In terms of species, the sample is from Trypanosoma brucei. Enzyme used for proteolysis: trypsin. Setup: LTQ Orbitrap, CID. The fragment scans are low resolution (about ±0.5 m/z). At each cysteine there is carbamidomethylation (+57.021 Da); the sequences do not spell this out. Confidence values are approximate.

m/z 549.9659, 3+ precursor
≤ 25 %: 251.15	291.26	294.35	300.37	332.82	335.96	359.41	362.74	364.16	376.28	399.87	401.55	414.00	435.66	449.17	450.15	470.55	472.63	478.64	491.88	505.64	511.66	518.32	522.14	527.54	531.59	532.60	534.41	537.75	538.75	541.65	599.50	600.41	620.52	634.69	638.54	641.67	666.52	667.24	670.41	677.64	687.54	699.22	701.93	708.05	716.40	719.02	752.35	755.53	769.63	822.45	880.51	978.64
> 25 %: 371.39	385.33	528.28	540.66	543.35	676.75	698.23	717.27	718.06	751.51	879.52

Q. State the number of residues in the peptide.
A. The peptide has 15 residues.

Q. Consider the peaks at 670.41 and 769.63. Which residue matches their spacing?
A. Measured gap 99.22 versus residue mass 99.07: a match to valine (V).

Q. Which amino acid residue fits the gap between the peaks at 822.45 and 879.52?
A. The gap amounts to 57.07; the matching residue is glycine (G) at residue mass 57.02.

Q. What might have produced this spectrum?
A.
  ARNKEAVGALQEYAK, probability 0.99

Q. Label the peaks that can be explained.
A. 879.52 [y8] | 385.33 [b7²⁺] | 751.51 [y6 or b14²⁺] | 634.69 [b12²⁺] | 880.51 [y8 13C] | 822.45 [y7] | 335.96 [b6²⁺] | 449.17 [b9²⁺] | 300.37 [b5²⁺] | 670.41 [b6] | 638.54 [y5] | 769.63 [b7] | 599.50 [b5] | 414.00 [b8²⁺] | 978.64 [y9] | 364.16 [y3-NH3]